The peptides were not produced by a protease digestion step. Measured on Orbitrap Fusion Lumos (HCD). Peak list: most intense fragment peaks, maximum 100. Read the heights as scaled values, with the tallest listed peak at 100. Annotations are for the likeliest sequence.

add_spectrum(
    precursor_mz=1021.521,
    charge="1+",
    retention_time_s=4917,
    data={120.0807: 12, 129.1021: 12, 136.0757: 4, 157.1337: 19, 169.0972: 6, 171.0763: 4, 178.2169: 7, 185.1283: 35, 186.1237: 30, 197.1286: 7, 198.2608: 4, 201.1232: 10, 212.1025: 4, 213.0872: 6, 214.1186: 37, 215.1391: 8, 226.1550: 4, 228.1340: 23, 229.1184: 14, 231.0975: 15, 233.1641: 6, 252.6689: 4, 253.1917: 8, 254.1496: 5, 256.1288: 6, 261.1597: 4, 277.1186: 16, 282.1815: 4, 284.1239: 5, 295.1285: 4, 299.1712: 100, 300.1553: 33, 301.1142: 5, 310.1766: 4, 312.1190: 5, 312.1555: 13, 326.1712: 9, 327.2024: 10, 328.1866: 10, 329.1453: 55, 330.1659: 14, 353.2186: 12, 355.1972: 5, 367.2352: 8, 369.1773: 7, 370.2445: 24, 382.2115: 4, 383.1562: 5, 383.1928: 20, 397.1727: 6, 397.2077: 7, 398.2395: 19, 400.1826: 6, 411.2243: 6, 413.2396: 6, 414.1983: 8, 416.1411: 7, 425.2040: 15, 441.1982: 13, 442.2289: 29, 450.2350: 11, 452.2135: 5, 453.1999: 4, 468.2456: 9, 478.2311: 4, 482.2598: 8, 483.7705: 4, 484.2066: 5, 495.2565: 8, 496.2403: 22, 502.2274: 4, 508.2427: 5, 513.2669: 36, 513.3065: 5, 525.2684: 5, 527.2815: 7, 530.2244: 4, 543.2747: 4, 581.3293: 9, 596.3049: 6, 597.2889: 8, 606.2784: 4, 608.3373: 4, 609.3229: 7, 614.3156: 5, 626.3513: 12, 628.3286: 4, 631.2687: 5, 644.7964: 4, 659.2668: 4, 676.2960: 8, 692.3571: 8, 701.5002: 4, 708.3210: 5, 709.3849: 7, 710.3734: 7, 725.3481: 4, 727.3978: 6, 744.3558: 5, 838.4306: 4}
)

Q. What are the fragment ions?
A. 295.13 [y2], 185.13 [b2], 299.17 [b3], 398.24 [b4], 513.27 [b5], 626.35 [b6], 727.40 [b7], 277.12 [y2-H2O], 606.28 [y5-H2O], 495.26 [b5-H2O], 496.24 [b5-NH3], 608.34 [b6-H2O], 609.32 [b6-NH3], 709.38 [b7-H2O], 710.37 [b7-NH3], 838.43 [b8-H2O], 157.13 [a2], 370.24 [a4], 312.16 [int DLT-H2O], 327.20 [int LNV], 328.19 [int VDL], 329.15 [int NVD], 330.17 [int DLT], 442.23 [int LNVD], 120.08 [immonium F]

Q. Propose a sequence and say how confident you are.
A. ALNVDLTEF (confidence 99%)

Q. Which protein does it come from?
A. Tubulin alpha-1A chain (TUBA1A, Q71U36), residues 247 to 255; number of other genes with the same peptide: 7.

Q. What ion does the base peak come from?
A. m/z 299.1712 is assigned as b3, that is, the first 3 residues (ALN), charge 1+.